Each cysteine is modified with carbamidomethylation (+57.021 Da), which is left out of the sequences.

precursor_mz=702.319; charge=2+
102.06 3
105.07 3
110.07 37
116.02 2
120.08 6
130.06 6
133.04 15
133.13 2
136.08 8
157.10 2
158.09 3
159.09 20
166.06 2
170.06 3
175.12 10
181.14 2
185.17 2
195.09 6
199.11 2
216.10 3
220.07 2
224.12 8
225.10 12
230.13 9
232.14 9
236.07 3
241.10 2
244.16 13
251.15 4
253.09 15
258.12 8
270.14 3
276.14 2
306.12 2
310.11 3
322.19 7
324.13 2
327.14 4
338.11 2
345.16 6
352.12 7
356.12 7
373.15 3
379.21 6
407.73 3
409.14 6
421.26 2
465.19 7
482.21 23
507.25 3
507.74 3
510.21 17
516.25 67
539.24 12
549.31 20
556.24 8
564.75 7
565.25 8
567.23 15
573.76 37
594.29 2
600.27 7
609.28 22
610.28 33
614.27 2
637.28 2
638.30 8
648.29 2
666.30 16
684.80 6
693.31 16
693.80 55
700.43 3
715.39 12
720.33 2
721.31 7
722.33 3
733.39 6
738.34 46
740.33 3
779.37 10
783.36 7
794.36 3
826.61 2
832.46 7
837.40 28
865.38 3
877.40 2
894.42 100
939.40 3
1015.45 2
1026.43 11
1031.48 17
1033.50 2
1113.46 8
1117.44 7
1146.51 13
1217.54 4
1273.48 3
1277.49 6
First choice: WADHGVQACFGR, probability 0.99
Modifications: only the fixed ones | Calculated monoisotopic mass: 1402.6201 Da | Matched intensity: 74% | Bond coverage: 11 of 11 | Species: Homo sapiens | Neutral mass: 1402.623 Da
Fragment annotation: y8 at 894.42; y9++ at 516.25; p-NH3++ at 693.80; y6 at 738.34; immonium H at 110.07; y10++ at 573.76; y5 at 610.28; y7 at 837.40; a4 at 482.21; y11++ at 609.28; immonium W at 159.09; y9 at 1031.48; b4 at 510.21; b6 at 666.30; p-H2O++ at 693.31; internal DH at 253.09; immonium C(cam) at 133.04; b5 at 567.23; y10 at 1146.51; internal DH-CO at 225.10; y4 at 539.24; y1 at 175.12; a2 at 230.13; y2 at 232.14; y10-NH3++ at 565.25; a6 at 638.30; b2 at 258.12; y11-H2O++ at 600.27; y6-NH3 at 721.31; y10-H2O++ at 564.75; y3 at 379.21; internal HG at 195.09; immonium F at 120.08; a3 at 345.16; y11 at 1217.54; internal DHG at 310.11; b3 at 373.15; y9-NH3++ at 507.74; y1-NH3 at 158.09; b7 at 794.36; internal ADH at 324.13; y8-NH3 at 877.40; b6-H2O at 648.29; internal GV at 157.10

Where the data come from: Organism of origin: Homo sapiens. The sample: extract: whole proteome; method: triplex SILAC (light/medium/heavy), basic reversed-phase fractionation, Q Exactive; silac mix: light lenalidomide 1 uM, medium lenalidomide 10 uM, heavy DMSO; fraction: 05. Fragmentation: HCD.